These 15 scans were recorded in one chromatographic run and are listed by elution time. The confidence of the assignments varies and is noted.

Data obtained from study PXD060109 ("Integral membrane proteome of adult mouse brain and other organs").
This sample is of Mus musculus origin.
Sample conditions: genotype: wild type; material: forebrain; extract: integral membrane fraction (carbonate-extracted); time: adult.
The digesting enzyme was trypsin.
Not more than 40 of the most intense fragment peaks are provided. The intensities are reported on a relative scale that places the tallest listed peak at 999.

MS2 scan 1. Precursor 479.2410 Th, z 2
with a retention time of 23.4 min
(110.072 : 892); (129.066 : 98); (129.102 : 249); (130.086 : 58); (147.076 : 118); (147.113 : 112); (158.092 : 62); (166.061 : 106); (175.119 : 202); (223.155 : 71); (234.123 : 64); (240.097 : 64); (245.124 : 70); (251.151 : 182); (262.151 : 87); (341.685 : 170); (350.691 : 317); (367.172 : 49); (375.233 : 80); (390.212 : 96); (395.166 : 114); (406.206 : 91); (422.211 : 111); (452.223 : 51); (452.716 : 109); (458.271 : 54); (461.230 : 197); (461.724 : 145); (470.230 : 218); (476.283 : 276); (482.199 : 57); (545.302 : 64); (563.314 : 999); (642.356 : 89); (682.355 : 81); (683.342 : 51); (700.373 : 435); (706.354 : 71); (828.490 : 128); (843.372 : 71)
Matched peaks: 110.072 (imm(H)), 158.092 (y1-NH3), 175.119 (y1), 240.097 (b2-H2O), 245.124 (y2-NH3), 262.151 (y2), 341.685 (y6-H2O^2+), 350.691 (y6^2+), 367.172 (a3), 375.233 (y3), 395.166 (b3), 406.206 (y7-NH3^2+), 458.271 (y4-H2O), 476.283 (y4), 482.199 (b4), 545.302 (y5-H2O), 563.314 (y5), 683.342 (y6-NH3), 700.373 (y6)
Sequences that fit:
1. (fo)-TQHSTLSR	90%
Mods: formylation on the N-terminus | Molecular formula: C38H64N14O15 | Intensity explained: 63%

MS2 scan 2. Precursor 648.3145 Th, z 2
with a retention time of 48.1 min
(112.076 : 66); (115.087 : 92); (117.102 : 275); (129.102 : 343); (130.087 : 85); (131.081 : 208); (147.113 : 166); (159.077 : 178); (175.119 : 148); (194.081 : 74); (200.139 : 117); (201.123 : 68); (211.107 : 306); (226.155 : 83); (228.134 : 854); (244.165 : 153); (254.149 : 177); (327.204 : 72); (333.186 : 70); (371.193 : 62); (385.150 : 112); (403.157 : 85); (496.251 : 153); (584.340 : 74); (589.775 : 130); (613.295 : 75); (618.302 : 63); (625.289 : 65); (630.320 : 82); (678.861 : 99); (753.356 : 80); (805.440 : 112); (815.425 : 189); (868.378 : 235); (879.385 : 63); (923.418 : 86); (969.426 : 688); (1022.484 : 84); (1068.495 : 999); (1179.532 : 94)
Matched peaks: 131.081 (internal SA-CO), 159.077 (internal SA), 175.119 (y1), 200.139 (a2), 201.123 (internal VT), 211.107 (b2-NH3), 228.134 (b2), 327.204 (b3), 333.186 (y3), 496.251 (y4), 589.775 (y10-H2O^2+), 625.289 (y5), 753.356 (y6), 868.378 (y7), 969.426 (y8), 1068.495 (y9), 1179.532 (y10-NH3)
Sequences that fit:
1. VQVTS(fo)QEYSAR	90%
Mods: formylation on S5 | Molecular formula: C54H86N16O21 | Intensity explained: 62% | Protein: Contactin-1 (Cntn1, P12960) | Protein's organism: Mus musculus

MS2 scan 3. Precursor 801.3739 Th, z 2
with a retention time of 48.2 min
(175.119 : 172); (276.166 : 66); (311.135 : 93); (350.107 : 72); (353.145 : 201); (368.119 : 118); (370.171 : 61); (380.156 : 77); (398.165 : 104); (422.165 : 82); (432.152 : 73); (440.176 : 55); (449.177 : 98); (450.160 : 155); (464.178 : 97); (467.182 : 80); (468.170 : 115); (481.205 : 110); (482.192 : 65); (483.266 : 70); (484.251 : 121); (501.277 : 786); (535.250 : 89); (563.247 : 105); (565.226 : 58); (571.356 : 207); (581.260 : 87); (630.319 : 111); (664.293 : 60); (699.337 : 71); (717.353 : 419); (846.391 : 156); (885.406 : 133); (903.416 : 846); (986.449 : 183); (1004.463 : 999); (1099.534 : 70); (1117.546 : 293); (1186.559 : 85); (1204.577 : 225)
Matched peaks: 175.119 (y1), 276.166 (y2), 311.135 (b3), 370.171 (a4), 380.156 (b4-H2O), 398.165 (b4), 468.170 (b5-NH3), 483.266 (y4-H2O), 484.251 (y4-NH3), 501.277 (y4), 581.260 (b6-NH3), 630.319 (y5), 699.337 (b7), 717.353 (y6), 846.391 (y7), 903.416 (y8), 986.449 (y9-H2O), 1004.463 (y9), 1099.534 (y10-H2O), 1117.546 (y10), 1186.559 (y11-H2O), 1204.577 (y11)
Sequences that fit:
1. VD(-h2o)NSSLTGESEPQTR	80%
2. VDNS(-h2o)SLTGESEPQTR	5%

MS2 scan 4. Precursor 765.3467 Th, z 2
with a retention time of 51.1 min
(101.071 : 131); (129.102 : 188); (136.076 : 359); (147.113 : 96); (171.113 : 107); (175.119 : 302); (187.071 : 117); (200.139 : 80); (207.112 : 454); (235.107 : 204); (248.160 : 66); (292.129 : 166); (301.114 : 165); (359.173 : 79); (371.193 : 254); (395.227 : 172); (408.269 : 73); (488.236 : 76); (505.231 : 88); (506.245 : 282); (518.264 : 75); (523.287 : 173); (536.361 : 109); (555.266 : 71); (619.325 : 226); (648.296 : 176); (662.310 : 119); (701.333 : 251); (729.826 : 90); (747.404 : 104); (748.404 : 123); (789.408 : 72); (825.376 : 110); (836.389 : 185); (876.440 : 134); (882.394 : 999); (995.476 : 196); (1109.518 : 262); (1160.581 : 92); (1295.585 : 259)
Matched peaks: 136.076 (imm(Y)), 171.113 (internal IG), 175.119 (y1), 187.071 (internal GE), 207.112 (a2), 235.107 (b2), 292.129 (b3), 301.114 (internal GEN), 555.266 (y9^2+), 648.296 (b6), 662.310 (y5), 729.826 (y12^2+), 825.376 (y6), 882.394 (y7), 995.476 (y8), 1109.518 (y9), 1295.585 (y11)
Sequences that fit:
1. AYGENIGYS(fo)EKDR	65%
2. AYGENIGYSEK(fo)DR	20%
Protein: Sodium/potassium-transporting ATPase subunit beta-1 (Atp1b1, P14094) | Protein's organism: Mus musculus

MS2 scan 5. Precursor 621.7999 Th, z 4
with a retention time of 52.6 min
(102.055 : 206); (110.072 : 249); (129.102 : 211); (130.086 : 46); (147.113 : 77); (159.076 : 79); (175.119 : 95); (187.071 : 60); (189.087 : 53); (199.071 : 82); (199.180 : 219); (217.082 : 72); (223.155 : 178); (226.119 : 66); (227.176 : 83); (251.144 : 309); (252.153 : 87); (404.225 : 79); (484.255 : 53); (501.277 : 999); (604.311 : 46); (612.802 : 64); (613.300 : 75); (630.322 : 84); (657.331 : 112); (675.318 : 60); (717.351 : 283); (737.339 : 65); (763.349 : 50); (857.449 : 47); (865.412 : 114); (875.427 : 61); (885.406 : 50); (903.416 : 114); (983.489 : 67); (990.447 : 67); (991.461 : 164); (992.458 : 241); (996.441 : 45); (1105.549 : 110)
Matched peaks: 102.055 (imm(E)), 110.072 (imm(H)), 159.076 (internal TG), 175.119 (y1), 187.071 (internal GE), 189.087 (internal ES-CO), 199.071 (internal ES-H2O), 199.180 (a2), 217.082 (internal ES), 226.119 (internal PQ), 227.176 (b2), 251.144 (y4^2+), 404.225 (y3), 484.255 (y4-NH3), 501.277 (y4), 613.300 (y5-NH3), 630.322 (y5), 675.318 (b13-H2O^2+), 717.351 (y6), 737.339 (b7), 865.412 (y16-H2O^2+), 885.406 (y8-H2O), 903.416 (y8), 992.458 (b19^2+)
Sequences that fit:
1. IISS(-h2o)HGC(cam)KVDNSSLTGESEPQTR	10%
2. IIS(-h2o)SHGC(cam)KVDNSSLTGESEPQTR	10%
3. IISSHGC(cam)KVD(-h2o)NSSLTGESEPQTR	5%
4. IISSHGC(cam)KVDNSSLT(-h2o)GESEPQTR	5%

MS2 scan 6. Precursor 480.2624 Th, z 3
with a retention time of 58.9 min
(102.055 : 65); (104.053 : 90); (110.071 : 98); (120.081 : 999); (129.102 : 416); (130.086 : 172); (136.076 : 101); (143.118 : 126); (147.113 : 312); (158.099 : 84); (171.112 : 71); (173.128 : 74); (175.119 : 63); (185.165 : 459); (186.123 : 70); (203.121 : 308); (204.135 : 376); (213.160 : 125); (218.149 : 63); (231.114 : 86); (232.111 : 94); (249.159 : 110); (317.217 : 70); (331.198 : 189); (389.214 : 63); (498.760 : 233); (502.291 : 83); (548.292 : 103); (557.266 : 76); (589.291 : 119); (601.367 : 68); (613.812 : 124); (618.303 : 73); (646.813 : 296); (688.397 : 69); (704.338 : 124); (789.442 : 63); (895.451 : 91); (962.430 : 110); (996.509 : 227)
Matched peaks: 104.053 (imm(M)), 110.071 (imm(H)), 129.102 (y1-H2O), 130.086 (y1-NH3), 147.113 (y1), 185.165 (a2), 213.160 (b2), 218.149 (y2), 498.760 (y9^2+), 548.292 (y10^2+), 613.812 (y11^2+), 996.509 (y9)
Sequences that fit:
1. VIMVTGDH(cam)PITAK	55%
2. VIMVTGD(cam)HPITAK	20%

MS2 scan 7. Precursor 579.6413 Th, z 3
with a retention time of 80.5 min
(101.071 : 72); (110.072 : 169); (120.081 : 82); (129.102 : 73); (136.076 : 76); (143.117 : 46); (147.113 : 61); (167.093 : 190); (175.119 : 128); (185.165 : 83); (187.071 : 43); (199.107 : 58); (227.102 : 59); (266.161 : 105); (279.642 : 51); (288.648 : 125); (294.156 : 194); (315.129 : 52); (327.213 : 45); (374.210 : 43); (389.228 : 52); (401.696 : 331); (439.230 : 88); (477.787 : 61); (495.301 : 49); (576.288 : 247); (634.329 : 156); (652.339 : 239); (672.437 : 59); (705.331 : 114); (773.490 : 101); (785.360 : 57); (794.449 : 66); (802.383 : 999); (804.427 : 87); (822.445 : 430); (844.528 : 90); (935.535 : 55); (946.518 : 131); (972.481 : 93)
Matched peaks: 110.072 (imm(H)), 136.076 (imm(Y)), 167.093 (a1), 175.119 (y1), 199.107 (internal PE-CO), 227.102 (internal PE), 266.161 (a2), 279.642 (y4-H2O^2+), 288.648 (y4^2+), 294.156 (b2), 374.210 (b7-H2O^2+), 389.228 (b3-H2O), 401.696 (y6^2+), 439.230 (y3), 576.288 (y4), 634.329 (b6-H2O), 652.339 (b6), 705.331 (y5), 785.360 (y6-NH3), 794.449 (a8), 802.383 (y6), 822.445 (b8), 935.535 (b9), 972.481 (y8)
Sequences that fit:
1. H(cam)VLSGTLGIPEHTYR	50%
2. (cam)-HVLSGTLGIPEHTYR	20%

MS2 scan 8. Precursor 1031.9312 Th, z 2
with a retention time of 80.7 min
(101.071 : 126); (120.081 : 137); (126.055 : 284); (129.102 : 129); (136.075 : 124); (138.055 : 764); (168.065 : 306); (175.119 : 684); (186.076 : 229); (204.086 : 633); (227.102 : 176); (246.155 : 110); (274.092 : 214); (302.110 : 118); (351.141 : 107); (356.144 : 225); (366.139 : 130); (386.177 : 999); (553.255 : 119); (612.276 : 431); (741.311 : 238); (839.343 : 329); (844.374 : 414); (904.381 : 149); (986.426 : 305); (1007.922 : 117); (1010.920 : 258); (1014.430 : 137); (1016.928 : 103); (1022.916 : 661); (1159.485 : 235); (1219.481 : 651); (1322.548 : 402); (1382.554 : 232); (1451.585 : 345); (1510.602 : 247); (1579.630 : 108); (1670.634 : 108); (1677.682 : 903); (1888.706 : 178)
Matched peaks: 101.071 (imm(Q)), 120.081 (imm(F)), 136.075 (imm(Y)), 175.119 (y1), 227.102 (internal PE), 246.155 (y2), 356.144 (internal PEE), 386.177 (b4), 553.255 (y4), 612.276 (b6), 741.311 (b7), 839.343 (y13^2+), 844.374 (y6), 904.381 (b8), 1022.916 (prec-H2O^2+), 1159.485 (y9), 1219.481 (b11), 1322.548 (y10), 1382.554 (b12), 1451.585 (y11), 1510.602 (b13), 1670.634 (b14), 1677.682 (y13)
Sequences that fit:
1. (fo)-SGGRPEEYEGEYQC(cam)FAR	65%
2. S(fo)GGRPEEYEGEYQC(cam)FAR	15%
Protein: Neurofascin (Nfasc, Q810U3) | Protein's organism: Mus musculus

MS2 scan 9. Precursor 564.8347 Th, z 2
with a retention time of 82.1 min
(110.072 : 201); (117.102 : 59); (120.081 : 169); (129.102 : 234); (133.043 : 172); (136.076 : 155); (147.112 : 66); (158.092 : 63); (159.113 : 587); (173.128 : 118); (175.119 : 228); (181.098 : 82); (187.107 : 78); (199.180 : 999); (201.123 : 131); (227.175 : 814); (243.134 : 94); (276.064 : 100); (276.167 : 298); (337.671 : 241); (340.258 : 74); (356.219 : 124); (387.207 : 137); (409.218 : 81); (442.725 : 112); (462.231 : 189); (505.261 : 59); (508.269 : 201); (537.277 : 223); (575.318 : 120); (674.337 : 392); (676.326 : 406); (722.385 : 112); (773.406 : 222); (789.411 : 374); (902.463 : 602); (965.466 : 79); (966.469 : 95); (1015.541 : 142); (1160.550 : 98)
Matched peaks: 129.102 (y1-H2O), 147.112 (y1), 187.107 (y2-NH3), 199.180 (a2), 227.175 (b2), 340.258 (b3), 505.261 (y5), 676.326 (y7), 789.411 (y8)
Sequences that fit:
1. ILIIGNSS(fo)VGK	45%
2. LLIIGNSS(fo)VGK	15%
3. LLLIGNSS(fo)VGK	15%
4. LLIIGNS(fo)SVGK	15%

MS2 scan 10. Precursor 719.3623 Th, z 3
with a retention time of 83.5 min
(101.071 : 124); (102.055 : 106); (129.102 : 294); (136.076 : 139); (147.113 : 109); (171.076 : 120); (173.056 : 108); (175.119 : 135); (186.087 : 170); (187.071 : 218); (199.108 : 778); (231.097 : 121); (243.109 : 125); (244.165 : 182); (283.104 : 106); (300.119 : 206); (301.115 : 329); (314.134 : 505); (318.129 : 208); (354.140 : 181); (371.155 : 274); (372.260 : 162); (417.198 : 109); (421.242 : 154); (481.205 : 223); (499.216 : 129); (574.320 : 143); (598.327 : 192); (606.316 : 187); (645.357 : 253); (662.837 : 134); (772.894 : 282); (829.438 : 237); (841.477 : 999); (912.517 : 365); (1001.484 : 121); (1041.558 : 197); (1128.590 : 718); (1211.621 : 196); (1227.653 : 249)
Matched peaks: 101.071 (imm(Q)), 102.055 (imm(E)), 129.102 (y1-H2O), 147.113 (y1), 173.056 (internal DG), 186.087 (internal GQ), 187.071 (internal AD), 199.108 (b2), 231.097 (internal TE), 244.165 (y2), 300.119 (internal STE-H2O), 301.115 (internal DGQ), 314.134 (b3), 318.129 (internal STE), 371.155 (b4), 372.260 (y3), 417.198 (internal STEV), 421.242 (y8^2+), 481.205 (b5-H2O), 499.216 (b5), 574.320 (y5), 645.357 (y6), 772.894 (y15^2+), 829.438 (y16^2+), 841.477 (y8), 912.517 (y9), 1041.558 (y10), 1128.590 (y11), 1227.653 (y12)
Sequences that fit:
1. (fo)-VADGQISTEVSEAPVASDKPK	90%
Mods: formylation on the N-terminus | Molecular formula: C91H150N24O36 | Intensity explained: 83%

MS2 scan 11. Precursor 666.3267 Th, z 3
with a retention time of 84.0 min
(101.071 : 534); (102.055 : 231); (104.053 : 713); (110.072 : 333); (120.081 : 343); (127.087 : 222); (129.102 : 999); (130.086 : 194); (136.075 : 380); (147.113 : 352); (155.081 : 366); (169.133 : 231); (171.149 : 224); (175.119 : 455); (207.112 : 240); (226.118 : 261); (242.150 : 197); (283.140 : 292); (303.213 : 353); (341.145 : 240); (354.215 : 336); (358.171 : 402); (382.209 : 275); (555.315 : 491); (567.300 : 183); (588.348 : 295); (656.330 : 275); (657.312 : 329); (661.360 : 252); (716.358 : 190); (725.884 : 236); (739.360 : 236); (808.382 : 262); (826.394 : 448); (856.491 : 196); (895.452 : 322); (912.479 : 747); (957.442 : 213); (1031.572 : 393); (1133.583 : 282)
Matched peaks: 101.071 (imm(Q)), 102.055 (imm(E)), 104.053 (imm(M)), 127.087 (a2), 155.081 (b2), 226.118 (b3), 283.140 (b4), 341.145 (y4-NH3), 354.215 (a5), 358.171 (y4), 382.209 (b5), 555.315 (internal PVKET), 716.358 (y7), 739.360 (b8), 808.382 (y15^2+), 826.394 (b9), 895.452 (y9-NH3), 912.479 (y9), 957.442 (b10)
Sequences that fit:
1. GPAGVELN(deam)SMQPVKETPGNA	95%
Mods: deamidation on N8 | Molecular formula: C84H137N23O31S | Intensity explained: 50% | Protein: Solute carrier family 2, facilitated glucose transporter member 3 (Slc2a3, P32037) | Protein's organism: Mus musculus

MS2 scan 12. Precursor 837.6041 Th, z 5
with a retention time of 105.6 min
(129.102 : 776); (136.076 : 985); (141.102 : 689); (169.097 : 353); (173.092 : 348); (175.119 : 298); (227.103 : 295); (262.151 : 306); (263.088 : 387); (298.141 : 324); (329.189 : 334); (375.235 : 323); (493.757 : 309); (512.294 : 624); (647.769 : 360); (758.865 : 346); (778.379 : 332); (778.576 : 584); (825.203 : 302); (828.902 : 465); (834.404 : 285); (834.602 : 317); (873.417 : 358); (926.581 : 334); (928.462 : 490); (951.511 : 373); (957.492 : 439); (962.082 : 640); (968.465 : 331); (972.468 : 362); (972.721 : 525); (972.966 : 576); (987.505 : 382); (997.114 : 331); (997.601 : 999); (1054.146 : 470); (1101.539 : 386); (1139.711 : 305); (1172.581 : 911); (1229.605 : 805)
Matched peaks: 136.076 (imm(Y)), 141.102 (a2), 169.097 (b2), 175.119 (y1), 262.151 (y2), 298.141 (b3), 375.235 (y3), 493.757 (y8^2+), 512.294 (y4), 647.769 (b12-H2O^2+), 873.417 (y7), 1101.539 (y9), 1172.581 (y10)
Sequences that fit:
1. APEPN(deam)NHTEYASIETGKVPRPEDTLTYADLDM(ox)VHLSR	35%
2. APEPNN(deam)HTEYASIETGKVPRPEDTLTYADLDM(ox)VHLSR	35%
3. APEPNNHTEYASIETGKVPRPEDTLTYADLDM(ox)VHLSR selected as M+1	5%

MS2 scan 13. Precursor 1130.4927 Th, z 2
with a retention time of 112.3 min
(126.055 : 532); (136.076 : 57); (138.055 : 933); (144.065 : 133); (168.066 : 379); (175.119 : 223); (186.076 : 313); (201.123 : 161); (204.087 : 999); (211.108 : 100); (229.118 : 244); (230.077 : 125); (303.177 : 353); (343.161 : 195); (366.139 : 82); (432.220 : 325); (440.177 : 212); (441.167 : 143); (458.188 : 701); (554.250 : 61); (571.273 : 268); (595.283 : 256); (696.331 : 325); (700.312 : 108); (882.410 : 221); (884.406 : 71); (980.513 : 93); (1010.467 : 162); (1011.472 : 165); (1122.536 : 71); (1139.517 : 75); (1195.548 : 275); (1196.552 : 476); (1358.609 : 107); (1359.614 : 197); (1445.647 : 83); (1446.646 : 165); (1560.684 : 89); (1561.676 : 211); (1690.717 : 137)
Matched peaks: 136.076 (imm(Y)), 175.119 (y1), 201.123 (a2), 211.108 (b2-H2O), 229.118 (b2), 230.077 (internal ND), 303.177 (y2), 343.161 (b3), 432.220 (y3), 440.177 (b4-H2O), 458.188 (b4), 554.250 (b5-NH3), 571.273 (b5), 595.283 (y4), 696.331 (y5), 700.312 (b6), 882.410 (y6), 1010.467 (y7), 1011.472 (y7 isotope), 1195.548 (y9), 1358.609 (y10), 1445.647 (y11)
Sequences that fit:
1. (fo)-TVNDLEDSYGQQWTYEQR	75%
2. T(fo)VNDLEDSYGQQWTYEQR	15%
Protein: Sodium/potassium-transporting ATPase subunit alpha-3 (Atp1a3, Q6PIC6) | Protein's organism: Mus musculus

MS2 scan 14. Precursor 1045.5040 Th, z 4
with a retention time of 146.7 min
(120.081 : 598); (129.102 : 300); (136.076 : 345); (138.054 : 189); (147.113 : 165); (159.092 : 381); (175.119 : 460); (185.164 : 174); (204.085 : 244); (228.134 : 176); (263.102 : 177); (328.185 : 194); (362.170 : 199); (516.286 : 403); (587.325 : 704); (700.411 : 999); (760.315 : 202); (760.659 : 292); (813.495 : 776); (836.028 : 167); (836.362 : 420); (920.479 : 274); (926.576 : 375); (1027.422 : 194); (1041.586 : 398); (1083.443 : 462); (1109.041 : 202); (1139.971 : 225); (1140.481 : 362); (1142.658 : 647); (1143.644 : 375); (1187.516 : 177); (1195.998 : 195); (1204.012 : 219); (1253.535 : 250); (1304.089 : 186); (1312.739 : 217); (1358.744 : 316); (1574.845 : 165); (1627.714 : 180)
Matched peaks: 120.081 (imm(F)), 136.076 (imm(Y)), 175.119 (y1), 228.134 (internal NI), 263.102 (internal FD), 362.170 (internal VFD), 516.286 (y4), 587.325 (y5), 700.411 (y6), 760.315 (b19^3+), 813.495 (y7), 836.028 (b21^3+), 836.362 (b21^3+ isotope), 926.576 (y8), 1041.586 (y9), 1083.443 (b18^2+), 1139.971 (b19^2+), 1140.481 (b9-NH3), 1142.658 (y10), 1204.012 (b20^2+), 1253.535 (b21^2+), 1312.739 (y12), 1574.845 (y14)
Sequences that fit:
1. S(fo)PNKEIYC(cam)HMTC(cam)ATDTNNIQVVFDAVTDIIIANNLR	10%
2. SPNKEIYC(cam)HMT(fo)C(cam)ATDTNNIQVVFDAVTDIIIANNLR	5%
3. SPNKEIYC(cam)HMTC(cam)AT(fo)DTNNIQVVFDAVTDIIIANNLR	5%
4. SPNKEIYC(cam)HMTC(cam)ATDT(fo)NNIQVVFDAVTDIIIANNLR	5%

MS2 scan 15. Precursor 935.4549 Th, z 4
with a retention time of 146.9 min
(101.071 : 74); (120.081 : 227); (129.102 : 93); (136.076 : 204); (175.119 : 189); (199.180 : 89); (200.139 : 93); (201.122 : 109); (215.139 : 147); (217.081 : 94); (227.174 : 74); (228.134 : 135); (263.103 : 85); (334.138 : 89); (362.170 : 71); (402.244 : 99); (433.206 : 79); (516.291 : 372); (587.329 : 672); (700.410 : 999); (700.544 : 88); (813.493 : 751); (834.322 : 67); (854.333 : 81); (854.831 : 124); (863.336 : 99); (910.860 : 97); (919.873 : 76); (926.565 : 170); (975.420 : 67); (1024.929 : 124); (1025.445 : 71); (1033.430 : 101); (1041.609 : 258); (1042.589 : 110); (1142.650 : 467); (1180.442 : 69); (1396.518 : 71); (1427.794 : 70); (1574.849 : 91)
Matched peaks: 101.071 (imm(Q)), 120.081 (imm(F)), 136.076 (imm(Y)), 175.119 (y1), 199.180 (internal II-CO), 200.139 (internal NI-CO), 201.122 (internal VT), 215.139 (a2), 217.081 (internal TD), 227.174 (internal II), 228.134 (internal NI), 263.103 (internal FD), 334.138 (internal FDA), 362.170 (internal VFD), 402.244 (y3), 433.206 (internal VFDA), 516.291 (y4), 587.329 (y5), 700.410 (y6), 813.493 (y7), 834.322 (b6), 854.333 (b14-H2O^2+), 854.831 (b14-NH3^2+), 863.336 (b14^2+), 910.860 (b15-H2O^2+), 919.873 (b15^2+), 926.565 (y8), 1024.929 (b17-NH3^2+), 1033.430 (b17^2+), 1041.609 (y9), 1142.650 (y10), 1180.442 (b9), 1396.518 (b11), 1427.794 (y13), 1574.849 (y14)
Sequences that fit:
1. EIYC(cam)HMTC(pam)ATDTNNIQVVFDAVTDIIIANNLR	70%